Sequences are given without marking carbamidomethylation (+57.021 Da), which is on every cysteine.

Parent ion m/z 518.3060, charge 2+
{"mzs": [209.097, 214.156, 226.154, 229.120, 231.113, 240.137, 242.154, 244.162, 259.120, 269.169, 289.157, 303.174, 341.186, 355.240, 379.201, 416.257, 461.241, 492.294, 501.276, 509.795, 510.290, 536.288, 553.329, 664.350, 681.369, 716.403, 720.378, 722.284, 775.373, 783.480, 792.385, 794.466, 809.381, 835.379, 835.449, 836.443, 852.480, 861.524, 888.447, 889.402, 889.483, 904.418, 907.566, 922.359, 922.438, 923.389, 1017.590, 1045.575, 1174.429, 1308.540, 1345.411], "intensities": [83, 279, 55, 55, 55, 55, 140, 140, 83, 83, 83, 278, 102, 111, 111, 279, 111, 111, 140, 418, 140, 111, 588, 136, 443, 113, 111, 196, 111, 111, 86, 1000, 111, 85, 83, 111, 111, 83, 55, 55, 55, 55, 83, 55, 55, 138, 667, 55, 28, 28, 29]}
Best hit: QILQHLQR
Match confidence: confident
Elemental formula: C45H78N16O12
Mass error: -1.0 ppm
Bonds covered: 5 of 7
Residues the ladder does not order: Q1-I2, Q7-R8
Fragment ions: 794.466 is y6 | 553.329 is y4 | 681.369 is y5 | 509.795 is parent-NH3++ | 214.156 is a2 | 416.257 is y3 | 303.174 is y2 | 242.154 is b2 | 664.350 is y5-NH3 | 716.403 is b6-NH3 | 355.240 is b3 | 492.294 is int(ILQH) | 536.288 is y4-NH3

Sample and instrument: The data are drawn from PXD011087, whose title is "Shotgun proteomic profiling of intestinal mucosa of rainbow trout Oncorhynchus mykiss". The sample analysed here came from Oncorhynchus mykiss. Recorded for this sample: material: posterior intestinal mucosa; treatment: Yersinia ruckeri biotype 1 (CSF007-82) bath exposure; time: 3 days post exposure; extract: FASP tryptic digest. Proteins were subjected to digestion with trypsin. The measurements were made on TripleTOF 5600.